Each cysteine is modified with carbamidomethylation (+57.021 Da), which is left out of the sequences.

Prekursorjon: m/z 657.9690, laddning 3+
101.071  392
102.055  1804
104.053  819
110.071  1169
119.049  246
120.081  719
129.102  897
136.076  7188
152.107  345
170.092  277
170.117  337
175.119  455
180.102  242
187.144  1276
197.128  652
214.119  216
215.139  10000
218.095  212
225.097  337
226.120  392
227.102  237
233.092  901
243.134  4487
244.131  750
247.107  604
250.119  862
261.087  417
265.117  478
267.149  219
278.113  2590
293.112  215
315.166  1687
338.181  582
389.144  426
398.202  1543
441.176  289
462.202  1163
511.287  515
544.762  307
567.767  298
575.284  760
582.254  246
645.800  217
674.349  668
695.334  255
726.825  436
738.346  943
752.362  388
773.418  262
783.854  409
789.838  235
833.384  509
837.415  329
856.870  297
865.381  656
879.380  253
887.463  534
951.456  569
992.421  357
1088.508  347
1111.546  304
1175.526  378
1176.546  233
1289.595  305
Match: LEYNYNSHNVYIM(ox)AD(-h2o)K, 90%
PTMs: oxidation on M13 and dehydration on D15
Chemical formula: C88H126N22O28S
Matched intensity: 80%
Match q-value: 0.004
Protein match: Green fluorescent protein (GFP, P42212)
Residues: 141-156
Organism: Aequorea victoria
Observed mass: 1970.885 Da
Stretches of unproven order: L1-E2, N6-S7, D15-K16
Peak identities: 102.06 (imm(E)); 104.05 (imm(M)); 110.07 (imm(H)); 129.10 (y1-18); 136.08 (imm(Y)); 214.12 (int. NV); 215.14 (a2); 225.10 (int. SH); 226.12 (y2-18); 227.10 (y2-17); 243.13 (b2); 244.13 (y2); 250.12 (int. YN-28); 265.12 (int. EY-28); 278.11 (int. YN); 293.11 (int. EY); 315.17 (y3); 398.20 (y4-64); 441.18 (int. YNY); 462.20 (y4); 511.29 (y5-64); 544.76 (y9(2+)); 575.28 (y5); 674.35 (y6-64); 726.83 (y12(2+)); 738.35 (y6); 773.42 (y7-64); 783.85 (y13(2+)); 833.38 (y14-64(2+)); 837.42 (y7); 856.87 (y14-17(2+)); 865.38 (y14(2+)); 887.46 (y8-64); 951.46 (y8); 1088.51 (y9); 1111.55 (y10-64); 1289.60 (y11)

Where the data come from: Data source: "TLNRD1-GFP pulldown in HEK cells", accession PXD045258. The specimen is from Homo sapiens. Recorded for this sample: strain: HEK293T; material: cell lysate; genotype: transient expression of GFP; treatment: GFP bait (control); medium: DMEM with 10% fetal bovine serum; extract: GFP-Trap pulldown. Digestion: trypsin. Tandem mass spectra were obtained on Orbitrap Fusion Lumos by means of HCD fragmentation.